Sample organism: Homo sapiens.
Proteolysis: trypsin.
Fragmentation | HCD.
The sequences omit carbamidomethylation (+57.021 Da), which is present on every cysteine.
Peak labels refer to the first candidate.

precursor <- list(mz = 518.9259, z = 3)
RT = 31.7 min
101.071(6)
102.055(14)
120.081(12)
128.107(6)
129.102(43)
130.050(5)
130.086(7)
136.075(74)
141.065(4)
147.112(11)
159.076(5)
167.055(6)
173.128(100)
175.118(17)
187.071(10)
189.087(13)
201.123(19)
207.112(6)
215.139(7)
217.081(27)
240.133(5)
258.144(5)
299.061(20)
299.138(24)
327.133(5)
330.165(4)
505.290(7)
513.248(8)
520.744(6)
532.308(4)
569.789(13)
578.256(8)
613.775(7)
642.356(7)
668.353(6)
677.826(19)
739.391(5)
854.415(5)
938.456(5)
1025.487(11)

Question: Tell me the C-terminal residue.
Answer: Lysine, symbol K.

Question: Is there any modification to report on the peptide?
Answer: No modification to report.

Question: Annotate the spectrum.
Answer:
m/z 147.112: y1
m/z 532.308: y4
m/z 938.456: y7
m/z 1025.487: y8
m/z 513.248: y8 2+
m/z 569.789: y9 2+
m/z 677.826: y11 2+
m/z 201.123: b2
m/z 129.102: y1-H2O
m/z 130.086: y1-NH3
m/z 258.144: y2-H2O
m/z 173.128: a2
m/z 189.087: internal SE-CO
m/z 217.081: internal SE
m/z 330.165: internal ISE
m/z 101.071: imm(Q)
m/z 102.055: imm(E)
m/z 136.075: imm(Y)

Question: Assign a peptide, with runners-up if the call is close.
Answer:
  SISELSDQYKQEK: confident

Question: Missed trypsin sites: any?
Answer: 1; cleavage was missed after K10.

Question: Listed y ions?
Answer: y1, y4, y7, y8, y9 and y11.

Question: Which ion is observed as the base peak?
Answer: m/z 173.128: a2, the first 2 residues (SI), charge 1+, minus CO.

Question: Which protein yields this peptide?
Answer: Centromere protein F (CENPF, P49454), residues 1010 to 1022.